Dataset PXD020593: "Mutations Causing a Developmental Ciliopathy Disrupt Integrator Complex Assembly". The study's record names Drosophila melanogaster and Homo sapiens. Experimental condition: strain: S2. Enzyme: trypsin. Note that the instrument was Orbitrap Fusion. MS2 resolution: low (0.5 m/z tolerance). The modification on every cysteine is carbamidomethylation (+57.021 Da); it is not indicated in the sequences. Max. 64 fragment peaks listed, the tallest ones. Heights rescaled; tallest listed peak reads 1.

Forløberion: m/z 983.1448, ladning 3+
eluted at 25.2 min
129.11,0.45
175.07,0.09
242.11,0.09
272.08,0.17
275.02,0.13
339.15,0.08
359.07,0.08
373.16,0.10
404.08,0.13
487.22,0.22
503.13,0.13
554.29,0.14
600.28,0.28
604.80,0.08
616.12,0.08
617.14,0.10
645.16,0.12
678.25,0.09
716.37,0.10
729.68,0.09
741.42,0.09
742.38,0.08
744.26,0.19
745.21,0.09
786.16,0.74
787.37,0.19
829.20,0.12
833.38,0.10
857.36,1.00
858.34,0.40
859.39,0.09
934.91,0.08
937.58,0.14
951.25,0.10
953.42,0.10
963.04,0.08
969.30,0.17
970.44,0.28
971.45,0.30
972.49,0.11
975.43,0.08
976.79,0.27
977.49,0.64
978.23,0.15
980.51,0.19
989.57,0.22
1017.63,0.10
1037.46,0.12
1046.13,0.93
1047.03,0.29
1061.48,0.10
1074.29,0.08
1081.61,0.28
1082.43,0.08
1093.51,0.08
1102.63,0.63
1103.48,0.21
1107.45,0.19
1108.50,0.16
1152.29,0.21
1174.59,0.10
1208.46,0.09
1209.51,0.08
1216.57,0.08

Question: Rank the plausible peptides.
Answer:
#1 KINCEVIGCSTDSQFTHLAWINTPR | very strong, 99%

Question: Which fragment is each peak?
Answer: 175.07 y1, 272.08 y2, 373.16 y3, 487.22 y4, 600.28 y5, 970.44 y8, 1107.45 y9, 554.29 y9++, 604.80 y10++, 678.25 y11++, 937.58 y16++, 1017.63 y17++, 1102.63 y19++, 1152.29 y20++, 1216.57 y21++, 242.11 b2, 645.16 b5, 744.26 b6, 1074.29 b9, 989.57 b17++, 1081.61 b19++, 1174.59 b20++, 953.42 y8-NH3, 339.15 b3-NH3, 980.51 b17-H2O++, 786.16 y13++ or y6, 857.36 y7 or b7, 1046.13 y18++ or b18++, 745.21 b6 iso1, 1108.50 y9 iso1

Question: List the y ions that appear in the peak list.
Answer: y1, y2, y3, y4, y5, y8, y9, y10, y11, y16, y17, y19, y20 and y21.